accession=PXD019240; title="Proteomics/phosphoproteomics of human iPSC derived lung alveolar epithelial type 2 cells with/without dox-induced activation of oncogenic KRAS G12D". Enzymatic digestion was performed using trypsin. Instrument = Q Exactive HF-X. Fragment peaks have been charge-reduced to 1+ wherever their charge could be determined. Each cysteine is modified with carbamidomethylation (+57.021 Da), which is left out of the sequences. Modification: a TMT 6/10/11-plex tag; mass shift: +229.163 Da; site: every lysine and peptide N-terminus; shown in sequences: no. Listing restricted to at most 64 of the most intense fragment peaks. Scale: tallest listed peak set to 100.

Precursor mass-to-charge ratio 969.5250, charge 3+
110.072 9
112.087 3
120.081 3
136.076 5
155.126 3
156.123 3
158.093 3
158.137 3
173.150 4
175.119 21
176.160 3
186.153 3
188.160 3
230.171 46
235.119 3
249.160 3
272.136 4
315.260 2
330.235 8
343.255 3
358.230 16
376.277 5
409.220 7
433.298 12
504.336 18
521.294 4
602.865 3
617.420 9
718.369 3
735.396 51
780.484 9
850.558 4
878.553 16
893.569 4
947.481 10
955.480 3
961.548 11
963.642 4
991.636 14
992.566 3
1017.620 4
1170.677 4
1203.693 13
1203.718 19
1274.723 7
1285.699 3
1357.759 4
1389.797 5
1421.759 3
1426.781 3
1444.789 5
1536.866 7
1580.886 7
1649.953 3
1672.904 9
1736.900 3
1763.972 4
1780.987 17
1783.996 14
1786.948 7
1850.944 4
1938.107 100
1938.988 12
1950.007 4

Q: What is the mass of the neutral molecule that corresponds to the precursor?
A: It is 2905.553 Da, since (m/z − 1.00728) × 3 gives that value.

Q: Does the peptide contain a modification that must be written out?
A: Yes. What should be reported: oxidation on M9.

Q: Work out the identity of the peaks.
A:
ion	m/z
y1	376.277
y2	433.298
y3	504.336
y4	617.420
y5	780.484
y6	893.569
y9	1170.677
y10	1285.699
b1	343.255
b5	1017.620
b7	1203.693
b8	1274.723
b9	1421.759
b12	1736.900
b14	1850.944
b9-CH4SO	1357.759
b10-CH4SO	1444.789
b12-CH4SO	1672.904
b14-CH4SO	1786.948
b15-CH4SO	1950.007
a1	315.260
Y immonium	136.076
whole tag	230.171

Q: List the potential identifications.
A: IMKGEADAM(ox)SLDGGYLYIAGK
Assignment confidence: 0.99
Could also be: n/a

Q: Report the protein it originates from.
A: Serotransferrin (TF, Q29443, Bos taurus), residues 403 to 423.

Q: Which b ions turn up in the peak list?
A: b1, b5, b7, b8, b9, b12 and b14.

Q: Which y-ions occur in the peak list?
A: y1, y2, y3, y4, y5, y6, y9 and y10.